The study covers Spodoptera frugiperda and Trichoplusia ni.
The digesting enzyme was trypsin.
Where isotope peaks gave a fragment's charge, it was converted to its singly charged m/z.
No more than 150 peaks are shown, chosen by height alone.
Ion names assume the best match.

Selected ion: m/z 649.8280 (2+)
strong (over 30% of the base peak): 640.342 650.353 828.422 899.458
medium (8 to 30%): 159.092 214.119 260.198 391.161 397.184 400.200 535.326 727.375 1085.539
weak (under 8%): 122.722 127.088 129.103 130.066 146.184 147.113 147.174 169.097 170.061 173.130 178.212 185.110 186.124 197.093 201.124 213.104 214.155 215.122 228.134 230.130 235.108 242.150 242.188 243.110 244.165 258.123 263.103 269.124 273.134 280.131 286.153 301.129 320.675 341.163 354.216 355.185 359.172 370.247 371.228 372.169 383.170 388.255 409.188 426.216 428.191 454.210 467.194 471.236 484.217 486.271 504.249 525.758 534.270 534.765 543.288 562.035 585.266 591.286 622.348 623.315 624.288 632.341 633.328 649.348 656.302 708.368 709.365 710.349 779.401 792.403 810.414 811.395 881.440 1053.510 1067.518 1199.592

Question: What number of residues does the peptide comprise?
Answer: Residues: 12.

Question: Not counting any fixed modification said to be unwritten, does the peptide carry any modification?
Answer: Modifications to report: none.

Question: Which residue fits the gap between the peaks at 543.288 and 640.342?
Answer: Delta = 97.054; match: proline (P) (residue mass 97.053).

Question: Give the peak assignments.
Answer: y6 = 640.342; y8 = 828.422; y9 = 899.458; y7 = 727.375; y10 = 1085.539; imm. W = 159.092; b2 = 214.119; b3 = 400.200; int. PGNQ = 397.184; y2 = 244.165; int. NW-CO = 273.134; int. NW = 301.129; y6-NH3 = 623.315; b2-NH3 = 197.093; int. WA = 258.123; b4-NH3 = 454.210; y5 = 543.288; int. WA-CO = 230.130; b4 = 471.236; y1 = 147.113; a2 = 186.124; int. NWA = 372.169; b3-NH3 = 383.170; y1-H2O = 129.103; y3-H2O = 354.216; y8-NH3 = 811.395; int. WAT = 359.172; y10-H2O++ = 534.270; int. PGN = 269.124; y4 = 486.271; y10-NH3++ = 534.765; y7-H2O = 709.365; y6++ = 320.675; y11-H2O++ = 591.286; y7-H2O++ = 355.185; y7-NH3 = 710.349; y8-H2O = 810.414; int. WAT-H2O = 341.163; y11 = 1199.592; int. NQ = 243.110; b2 isotope = 215.122

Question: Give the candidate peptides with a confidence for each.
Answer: VNWATSPGNQPK
P(correct): 99%
Other candidates: n/a